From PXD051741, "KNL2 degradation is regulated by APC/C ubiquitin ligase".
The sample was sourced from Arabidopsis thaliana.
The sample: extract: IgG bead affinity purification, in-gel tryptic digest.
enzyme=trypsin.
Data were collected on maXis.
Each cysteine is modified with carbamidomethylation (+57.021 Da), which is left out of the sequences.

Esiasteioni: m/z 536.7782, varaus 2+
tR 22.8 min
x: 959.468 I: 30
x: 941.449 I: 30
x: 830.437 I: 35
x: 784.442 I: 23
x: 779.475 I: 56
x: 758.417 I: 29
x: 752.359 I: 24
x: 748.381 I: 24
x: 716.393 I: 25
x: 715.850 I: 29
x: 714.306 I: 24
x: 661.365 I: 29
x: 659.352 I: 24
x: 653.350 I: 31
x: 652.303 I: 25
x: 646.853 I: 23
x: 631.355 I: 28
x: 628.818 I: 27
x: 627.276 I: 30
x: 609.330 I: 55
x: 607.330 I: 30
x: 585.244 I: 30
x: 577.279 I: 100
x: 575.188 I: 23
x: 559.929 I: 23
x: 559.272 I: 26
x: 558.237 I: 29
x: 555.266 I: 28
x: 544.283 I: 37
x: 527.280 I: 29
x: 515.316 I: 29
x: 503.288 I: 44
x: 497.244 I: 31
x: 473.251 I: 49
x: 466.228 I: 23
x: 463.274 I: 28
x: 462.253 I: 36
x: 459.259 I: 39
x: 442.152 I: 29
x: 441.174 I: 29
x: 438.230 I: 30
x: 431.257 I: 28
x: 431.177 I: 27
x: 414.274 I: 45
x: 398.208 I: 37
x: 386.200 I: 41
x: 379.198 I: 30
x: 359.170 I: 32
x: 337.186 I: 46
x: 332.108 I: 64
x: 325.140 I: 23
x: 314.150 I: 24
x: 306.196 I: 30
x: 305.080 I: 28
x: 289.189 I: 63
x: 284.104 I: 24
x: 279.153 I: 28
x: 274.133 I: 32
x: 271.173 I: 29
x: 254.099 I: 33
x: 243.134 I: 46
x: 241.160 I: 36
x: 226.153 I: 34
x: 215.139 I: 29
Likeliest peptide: IEGPVDSEVK
Confidence: probable, 90%
PTMs: none; Monoisotopic mass: 1071.5448 Da; Precursor error: -2.8 ppm; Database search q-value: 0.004; Neutral mass: 1071.542 Da; Residues whose order the peaks leave open: G3-V5, S7-K10
Matched peaks: 462.253 [y4]; 577.279 [y5 +D]; 830.437 [y8 +GPV]; 959.468 [y9 +E]; 243.134 [b2 +IE]; 559.272 [y5-H2O]; 941.449 [y9-H2O]; 379.198 [b4-H2O]; 215.139 [a2]